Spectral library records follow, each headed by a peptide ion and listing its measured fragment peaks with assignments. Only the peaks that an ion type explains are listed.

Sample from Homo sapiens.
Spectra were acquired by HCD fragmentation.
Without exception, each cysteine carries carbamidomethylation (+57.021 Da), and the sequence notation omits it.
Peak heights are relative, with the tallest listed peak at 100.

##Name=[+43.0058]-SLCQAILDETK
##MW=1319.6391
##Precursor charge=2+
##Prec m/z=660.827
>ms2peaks
129.1021 : 28 [y1-H2O]
130.0861 : 10 [y1-NH3]
133.0431 : 78 [C(cam) immonium]
147.1129 : 26 [y1]
226.1186 : 45 [b2-H2O]
230.1499 : 11 [y2-H2O]
244.1293 : 11 [b2]
245.0768 : 14 [int DE]
248.1606 : 69 [y2]
274.1218 : 18 [int LC]
289.0965 : 56 [int CQ]
313.1874 : 9 [int QAI]
342.2024 : 10 [int ILD]
358.1616 : 14 [int LDE]
359.1926 : 32 [y3-H2O]
360.1337 : 54 [int CQA]
377.2033 : 32 [y3]
402.1808 : 13 [int LCQ]
404.1589 : 14 [b3]
473.2181 : 24 [int LCQA]
492.2299 : 69 [y4]
587.3052 : 9 [y5-H2O]
603.2554 : 21 [b5]
605.3141 : 100 [y5]
718.3991 : 57 [y6]
789.4366 : 77 [y7]
899.4788 : 11 [y8-H2O]
900.4691 : 50 [y8-NH3]
917.4949 : 30 [y8]
1077.5234 : 41 [y9]
Probability: 99%